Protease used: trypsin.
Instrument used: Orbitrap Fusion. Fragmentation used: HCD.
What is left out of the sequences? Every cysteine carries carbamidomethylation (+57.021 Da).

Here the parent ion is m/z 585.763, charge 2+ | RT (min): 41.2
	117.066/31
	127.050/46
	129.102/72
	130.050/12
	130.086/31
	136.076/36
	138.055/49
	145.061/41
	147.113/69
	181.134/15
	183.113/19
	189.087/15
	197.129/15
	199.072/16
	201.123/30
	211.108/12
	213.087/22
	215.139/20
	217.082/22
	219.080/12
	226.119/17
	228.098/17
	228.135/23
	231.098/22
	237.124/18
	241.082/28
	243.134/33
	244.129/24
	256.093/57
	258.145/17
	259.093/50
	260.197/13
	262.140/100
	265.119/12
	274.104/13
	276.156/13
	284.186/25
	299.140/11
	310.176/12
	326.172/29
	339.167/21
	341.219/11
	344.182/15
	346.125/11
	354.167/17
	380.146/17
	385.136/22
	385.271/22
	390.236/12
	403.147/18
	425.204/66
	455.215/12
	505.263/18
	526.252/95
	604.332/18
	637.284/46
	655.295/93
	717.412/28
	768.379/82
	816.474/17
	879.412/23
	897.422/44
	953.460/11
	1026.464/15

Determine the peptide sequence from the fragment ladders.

The precursor, m/z 585.763 with charge state 2+, has neutral mass 1169.511 Da.

Start at 19.018 (water plus a proton) and follow the y series from the C-terminus:
y1 147.113: +128.095 = K
y2 262.140: +115.027 = D
y3 425.204: +163.064 = Y
y4 526.252: +101.048 = T
y5 655.295: +129.043 = E
y6 768.379: +113.084 = L/I
y7 897.422: +129.043 = E
y8 1026.464: +129.042 = E
Final y -> MH+: 144.05 = a gap that may be G + S (this step gives no order)

Beginning at a proton (1.007), read the b ions from the N-terminus:
b2 145.061: +144.054 = a gap that may be G + S (this step gives no order)
b3 274.104: +129.043 = E
b4 403.147: +129.043 = E

So far the sequence reads <gap 144.054>EELETYDK, with masses in place of the unread parts. L is written for L/I.

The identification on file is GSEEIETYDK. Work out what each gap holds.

144.054: GS, 144.053 by calculation
Its calculated mass is 1169.509 Da, and the precursor gives 1169.511.

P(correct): 99%
Interpreted peaks: a2 = 117.066, b2-H2O = 127.050, y1-H2O = 129.102, y1-NH3 = 130.086, Imm-Y = 136.076, b2 = 145.061, y1 = 147.113, int(SE-CO) = 189.087, int(SE-H2O) = 199.072, int(ET-H2O) = 213.087, int(EI-CO) = 215.139, int(SE) = 217.082, int(ET) = 231.098, int(TY-CO) = 237.124, int(EE-H2O) = 241.082, int(EI) = 243.134, y2-H2O = 244.129, b3-H2O = 256.093, int(EE) = 259.093, y2 = 262.140, int(TY) = 265.119, b3 = 274.104, int(IET-H2O) = 326.172, int(IET) = 344.182, int(SEE) = 346.125, int(TYD) = 380.146, b4-H2O = 385.136, b4 = 403.147, y3 = 425.204, y4 = 526.252, y5-H2O = 637.284, y5 = 655.295, y6 = 768.379, y7-H2O = 879.412, y7 = 897.422, y8 = 1026.464